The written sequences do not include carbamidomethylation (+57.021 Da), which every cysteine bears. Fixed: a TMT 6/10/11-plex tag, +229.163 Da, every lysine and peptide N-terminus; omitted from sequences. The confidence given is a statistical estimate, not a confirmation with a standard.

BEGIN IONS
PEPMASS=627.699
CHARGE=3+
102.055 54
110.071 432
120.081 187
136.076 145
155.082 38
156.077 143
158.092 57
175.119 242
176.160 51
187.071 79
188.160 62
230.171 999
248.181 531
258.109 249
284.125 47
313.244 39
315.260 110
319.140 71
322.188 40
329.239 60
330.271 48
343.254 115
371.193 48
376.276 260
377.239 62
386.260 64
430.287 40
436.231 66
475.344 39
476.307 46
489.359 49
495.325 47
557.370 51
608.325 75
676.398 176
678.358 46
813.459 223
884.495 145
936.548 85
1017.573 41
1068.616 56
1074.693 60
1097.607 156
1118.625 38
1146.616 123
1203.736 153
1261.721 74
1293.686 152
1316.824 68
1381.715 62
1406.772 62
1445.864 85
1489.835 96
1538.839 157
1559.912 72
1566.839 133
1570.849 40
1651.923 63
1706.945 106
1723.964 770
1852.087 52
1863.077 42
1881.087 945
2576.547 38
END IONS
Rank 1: ISTSVKELENFR, 99%
Modifications: only the fixed ones | Calculated monoisotopic mass: 1880.0773 Da | Share of listed intensity explained: 39% | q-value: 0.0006 | Measured neutral mass: 1880.075 Da
Peak annotations: 175.119: y1; 322.188: y2; 436.231: y3; 678.358: y5; 1538.839: y11; 343.254: b1; 430.287: b2; 1074.693: b6; 1203.736: b7; 1316.824: b8; 1445.864: b9; 1559.912: b10; 158.092: y1-NH3; 315.260: a1; 1881.087: precursor; 102.055: E immonium; 120.081: F immonium; 230.171: cleaved tag

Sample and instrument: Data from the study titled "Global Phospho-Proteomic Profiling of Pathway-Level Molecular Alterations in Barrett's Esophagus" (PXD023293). This one is from Homo sapiens. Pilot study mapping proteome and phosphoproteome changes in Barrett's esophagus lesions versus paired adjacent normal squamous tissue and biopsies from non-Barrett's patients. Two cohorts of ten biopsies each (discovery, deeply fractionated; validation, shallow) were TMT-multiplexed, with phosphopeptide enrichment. Conditions of this sample: material: esophageal biopsy; multiplexed: Barrett's esophagus, paired adjacent normal and non-Barrett's control biopsies. The peptides result from digestion with trypsin. The experiment used Q Exactive HF-X as its mass spectrometer. Peaks come from MaxQuant's processed lists, in which most multiply charged fragments are given as 1+.